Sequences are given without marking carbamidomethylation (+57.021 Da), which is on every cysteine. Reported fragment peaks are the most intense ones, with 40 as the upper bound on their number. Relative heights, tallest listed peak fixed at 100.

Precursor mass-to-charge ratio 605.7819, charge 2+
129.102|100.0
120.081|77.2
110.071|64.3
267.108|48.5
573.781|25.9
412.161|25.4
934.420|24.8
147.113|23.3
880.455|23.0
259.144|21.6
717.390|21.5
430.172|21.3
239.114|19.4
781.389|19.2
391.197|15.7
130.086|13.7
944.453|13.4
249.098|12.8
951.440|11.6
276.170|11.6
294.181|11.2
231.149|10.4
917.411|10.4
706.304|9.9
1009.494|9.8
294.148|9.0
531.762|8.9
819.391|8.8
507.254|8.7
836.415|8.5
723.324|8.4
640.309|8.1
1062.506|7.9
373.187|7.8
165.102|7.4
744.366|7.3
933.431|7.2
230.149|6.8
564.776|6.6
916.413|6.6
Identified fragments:
147.113 y1
294.148 y2
781.389 y6
391.197 y6(2+)
944.453 y7
267.108 b2
430.172 b3
640.309 b5
917.411 b7
129.102 y1-H2O
130.086 y1-NH3
230.149 y2-CH4SO
507.254 y4-CH4SO
717.390 y6-CH4SO
880.455 y7-CH4SO
1009.494 y8-CH4SO
249.098 b2-H2O
412.161 b3-H2O
239.114 a2
573.781 prec-CH4SO(2+)
110.071 immonium H
Candidate peptides:
#1 HEYPLSW[Trp->Kynurenin]M[Oxidation]K	85%
Elemental formula: C55H79N13O16S
Explained intensity: 65%
Backbone bonds with an ion: 5 of 8
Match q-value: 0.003
Taxon: Homo sapiens
Precursor neutral mass: 1209.549 Da
Order taken from the database: H1-E2, P4-L5, S6-W7

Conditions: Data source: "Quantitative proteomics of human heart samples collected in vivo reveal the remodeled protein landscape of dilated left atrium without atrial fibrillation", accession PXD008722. The sample derives from Homo sapiens. The peptides result from digestion with trypsin. Instrument: Q Exactive, HCD.